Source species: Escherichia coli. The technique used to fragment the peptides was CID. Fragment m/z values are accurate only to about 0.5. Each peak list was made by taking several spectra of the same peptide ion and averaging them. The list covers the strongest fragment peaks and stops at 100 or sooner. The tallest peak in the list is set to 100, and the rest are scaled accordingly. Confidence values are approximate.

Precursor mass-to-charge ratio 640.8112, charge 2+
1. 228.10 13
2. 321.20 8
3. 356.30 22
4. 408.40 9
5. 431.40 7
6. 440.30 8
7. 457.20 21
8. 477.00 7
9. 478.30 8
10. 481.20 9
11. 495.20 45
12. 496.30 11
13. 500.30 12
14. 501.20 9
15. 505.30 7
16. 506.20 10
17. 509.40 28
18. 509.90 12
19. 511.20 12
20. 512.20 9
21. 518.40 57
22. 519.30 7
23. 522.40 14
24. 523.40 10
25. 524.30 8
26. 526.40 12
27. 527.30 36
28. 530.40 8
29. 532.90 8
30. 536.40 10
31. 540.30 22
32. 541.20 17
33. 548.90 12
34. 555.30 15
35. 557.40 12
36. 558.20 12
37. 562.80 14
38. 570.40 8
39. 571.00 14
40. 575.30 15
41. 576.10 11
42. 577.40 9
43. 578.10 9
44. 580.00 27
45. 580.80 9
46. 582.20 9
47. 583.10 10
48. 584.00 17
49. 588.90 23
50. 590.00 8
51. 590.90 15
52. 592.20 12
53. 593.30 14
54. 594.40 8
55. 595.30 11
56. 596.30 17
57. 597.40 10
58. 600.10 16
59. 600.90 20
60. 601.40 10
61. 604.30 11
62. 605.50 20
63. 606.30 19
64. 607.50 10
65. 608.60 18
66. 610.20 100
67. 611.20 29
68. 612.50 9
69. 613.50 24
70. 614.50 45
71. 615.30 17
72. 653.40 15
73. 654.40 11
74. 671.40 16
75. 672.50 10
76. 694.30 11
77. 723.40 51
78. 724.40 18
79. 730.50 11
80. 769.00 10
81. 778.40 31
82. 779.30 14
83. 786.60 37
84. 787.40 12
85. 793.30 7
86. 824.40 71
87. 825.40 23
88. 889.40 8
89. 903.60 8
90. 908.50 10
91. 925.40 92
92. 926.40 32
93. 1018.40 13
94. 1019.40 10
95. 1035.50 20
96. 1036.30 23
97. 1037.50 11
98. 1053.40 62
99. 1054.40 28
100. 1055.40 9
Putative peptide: NLQTTLDSM[Oxidation]NK - 0.99
Formula: C51H89N15O21S
Theoretical neutral mass: 1279.6078 Da
Intensity explained: 40%
Species: Escherichia coli
Order not fixed by the main ion series: N1-L2, S8-K11
Peak labels: y4 at 495.20; y5 at 610.20; y6 at 723.40; y7 at 824.40; y8 at 925.40; y9 at 1053.40; y9 2+ at 527.30; b2 at 228.10; b3 at 356.30; b4 at 457.20; b6 at 671.40; y5-H2O at 592.20; y9-H2O at 1035.50; b5-H2O at 540.30; a5 at 530.40; y4 isotope at 496.30; y5 isotope at 611.20; y6 isotope at 724.40; y7 isotope at 825.40; y8 isotope at 926.40; y9 isotope at 1054.40